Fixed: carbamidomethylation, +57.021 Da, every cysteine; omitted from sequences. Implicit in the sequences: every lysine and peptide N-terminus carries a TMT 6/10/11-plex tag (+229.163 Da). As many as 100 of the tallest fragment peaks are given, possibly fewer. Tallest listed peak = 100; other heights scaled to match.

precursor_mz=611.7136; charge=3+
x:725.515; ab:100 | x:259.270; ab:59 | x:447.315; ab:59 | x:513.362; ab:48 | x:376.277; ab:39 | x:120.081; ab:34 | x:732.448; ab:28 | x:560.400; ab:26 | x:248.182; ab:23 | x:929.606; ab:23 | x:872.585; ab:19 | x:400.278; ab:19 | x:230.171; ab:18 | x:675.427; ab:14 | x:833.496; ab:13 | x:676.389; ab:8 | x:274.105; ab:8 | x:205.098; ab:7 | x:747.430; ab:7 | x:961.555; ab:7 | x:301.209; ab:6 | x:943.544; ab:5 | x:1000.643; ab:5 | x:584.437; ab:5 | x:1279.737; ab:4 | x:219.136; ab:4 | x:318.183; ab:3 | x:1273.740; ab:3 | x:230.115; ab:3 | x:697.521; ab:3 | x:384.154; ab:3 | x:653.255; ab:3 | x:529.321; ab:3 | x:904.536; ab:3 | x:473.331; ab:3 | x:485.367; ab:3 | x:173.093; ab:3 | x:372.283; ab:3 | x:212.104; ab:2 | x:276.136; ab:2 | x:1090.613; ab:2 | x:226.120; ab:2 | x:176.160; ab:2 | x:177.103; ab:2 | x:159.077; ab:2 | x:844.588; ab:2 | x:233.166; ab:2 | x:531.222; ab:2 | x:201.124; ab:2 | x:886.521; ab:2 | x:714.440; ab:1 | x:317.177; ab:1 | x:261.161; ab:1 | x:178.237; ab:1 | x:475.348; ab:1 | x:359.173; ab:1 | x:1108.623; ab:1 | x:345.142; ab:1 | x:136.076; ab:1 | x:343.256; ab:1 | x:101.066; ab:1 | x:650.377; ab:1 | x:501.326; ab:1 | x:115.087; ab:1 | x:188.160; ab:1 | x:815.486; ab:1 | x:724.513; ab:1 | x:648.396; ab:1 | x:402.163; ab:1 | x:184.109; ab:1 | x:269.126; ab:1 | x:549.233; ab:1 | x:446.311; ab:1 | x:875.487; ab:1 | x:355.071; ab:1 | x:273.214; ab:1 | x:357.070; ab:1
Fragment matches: [(376.277, "y1 +K"), (447.315, "y2 +A"), (560.400, "y3 +L"), (675.427, "y4 +D"), (732.448, "y5 +G"), (833.496, "y6 +T"), (904.536, "y7 +A"), (961.555, "y8 +G"), (1108.623, "y9 +F"), (301.209, "b1 +A"), (400.278, "b2 +V"), (513.362, "b3 +I"), (725.515, "b5 +VI"), (872.585, "b6 +F"), (929.606, "b7 +G"), (1000.643, "b8 +A"), (1273.740, "b11 +TGD"), (714.440, "y5-18"), (815.486, "y6-18"), (886.521, "y7-18"), (943.544, "y8-18"), (1090.613, "y9-18"), (273.214, "a1"), (372.283, "a2"), (485.367, "a3"), (697.521, "a5"), (844.588, "a6"), (159.077, "internal TG"), (173.093, "internal AT"), (177.103, "internal FG-28"), (205.098, "internal FG"), (212.104, "internal GAT-18"), (230.115, "internal GAT"), (233.166, "internal IF-28"), (261.161, "internal IF"), (274.105, "internal TGD"), (276.136, "internal FGA"), (318.183, "internal IFG"), (345.142, "internal ATGD"), (120.081, "imm(F)"), (230.171, "intact tag")]
Candidate: AVIVIFGATGDLAK
Certainty: very strong, 99%
Modifications: only the fixed ones; Molecular formula: C80[13C]8H147N17[15N]2O22; Monoisotopic mass: 1832.1177 Da; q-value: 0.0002; From protein: Glucose-6-phosphate 1-dehydrogenase (zwf, P54547); Stretches of unproven order: V4-I5

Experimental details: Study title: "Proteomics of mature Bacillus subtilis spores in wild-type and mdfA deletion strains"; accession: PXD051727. Source organism: Bacillus subtilis PY79. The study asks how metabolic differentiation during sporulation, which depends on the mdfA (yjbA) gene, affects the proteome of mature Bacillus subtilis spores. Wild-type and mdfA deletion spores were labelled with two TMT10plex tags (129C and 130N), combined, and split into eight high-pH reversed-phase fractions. Conditions of this sample: strain: PY79; material: mature spores; extract: high pH reversed-phase peptide fraction; fraction: 8. Digested with trypsin. Instrument of acquisition: Orbitrap Fusion.